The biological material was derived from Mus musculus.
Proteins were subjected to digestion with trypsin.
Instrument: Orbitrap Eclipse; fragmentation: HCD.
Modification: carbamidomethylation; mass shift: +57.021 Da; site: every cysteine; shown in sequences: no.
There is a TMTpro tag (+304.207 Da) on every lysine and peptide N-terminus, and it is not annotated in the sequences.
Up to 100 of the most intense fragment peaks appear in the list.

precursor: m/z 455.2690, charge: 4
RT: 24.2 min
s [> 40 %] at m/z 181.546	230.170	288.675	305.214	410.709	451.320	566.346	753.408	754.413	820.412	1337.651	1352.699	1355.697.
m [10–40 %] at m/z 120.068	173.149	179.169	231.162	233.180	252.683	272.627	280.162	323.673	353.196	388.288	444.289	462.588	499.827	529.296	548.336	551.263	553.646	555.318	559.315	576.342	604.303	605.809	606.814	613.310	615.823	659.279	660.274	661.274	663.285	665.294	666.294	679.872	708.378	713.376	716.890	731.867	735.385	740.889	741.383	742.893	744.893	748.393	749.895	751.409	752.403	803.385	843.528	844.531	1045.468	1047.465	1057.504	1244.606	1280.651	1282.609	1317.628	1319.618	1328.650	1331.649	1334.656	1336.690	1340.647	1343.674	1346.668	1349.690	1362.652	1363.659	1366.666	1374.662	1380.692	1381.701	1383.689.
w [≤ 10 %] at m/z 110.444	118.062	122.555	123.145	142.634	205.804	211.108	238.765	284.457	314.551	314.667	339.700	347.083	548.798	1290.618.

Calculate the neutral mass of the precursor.
1817.047 Da, where the mass equals 4 times (m/z − 1.00728).

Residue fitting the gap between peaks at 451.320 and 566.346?
Delta = 115.026; match: aspartate (D) (residue mass 115.027).

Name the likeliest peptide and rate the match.
RDEDKDK
Confidence: 99%

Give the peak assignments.
305.214 intact tag, 410.709 b4(2+), 451.320 y1, 820.412 b4, 566.346 y2, 288.675 b2(2+), 559.315 b2-NH3, 499.827 y3(2+), 231.162 b1(2+), 280.162 b2-NH3(2+), 548.336 y2-H2O, 803.385 b4-NH3, 576.342 b2, 353.196 b3(2+)

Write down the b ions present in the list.
b1, b2, b3 and b4.